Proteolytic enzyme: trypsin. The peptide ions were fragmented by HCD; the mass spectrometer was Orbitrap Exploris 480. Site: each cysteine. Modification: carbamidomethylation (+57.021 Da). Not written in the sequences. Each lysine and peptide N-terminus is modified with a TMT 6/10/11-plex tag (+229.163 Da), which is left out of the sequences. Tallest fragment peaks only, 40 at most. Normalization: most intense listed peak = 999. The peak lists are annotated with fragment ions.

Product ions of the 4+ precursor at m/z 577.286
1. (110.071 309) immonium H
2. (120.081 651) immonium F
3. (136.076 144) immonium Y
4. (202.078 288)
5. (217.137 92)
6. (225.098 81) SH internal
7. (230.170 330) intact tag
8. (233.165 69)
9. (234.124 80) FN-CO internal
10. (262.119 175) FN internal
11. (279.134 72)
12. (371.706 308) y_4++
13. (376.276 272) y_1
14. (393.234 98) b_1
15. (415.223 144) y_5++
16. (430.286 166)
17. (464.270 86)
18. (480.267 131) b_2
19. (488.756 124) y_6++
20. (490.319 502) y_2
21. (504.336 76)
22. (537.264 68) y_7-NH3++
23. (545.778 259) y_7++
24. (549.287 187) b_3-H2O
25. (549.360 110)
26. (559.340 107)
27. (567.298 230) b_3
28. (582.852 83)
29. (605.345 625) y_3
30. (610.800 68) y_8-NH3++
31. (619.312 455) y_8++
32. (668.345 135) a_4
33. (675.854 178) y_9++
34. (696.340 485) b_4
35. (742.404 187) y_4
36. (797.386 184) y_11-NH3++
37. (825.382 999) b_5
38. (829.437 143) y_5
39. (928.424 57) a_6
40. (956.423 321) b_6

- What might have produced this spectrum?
  YSSEEMLFNFSHN[Deamidated]NK
Posterior probability: 0.99

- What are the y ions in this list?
  y1, y2, y3, y4, y5, y6, y7, y8 and y9.

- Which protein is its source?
  Adenylosuccinate lyase (EU348_03110, A0A411DIM8, Chryseobacterium indologenes), residues 12 to 26 (shared; other genes: 4).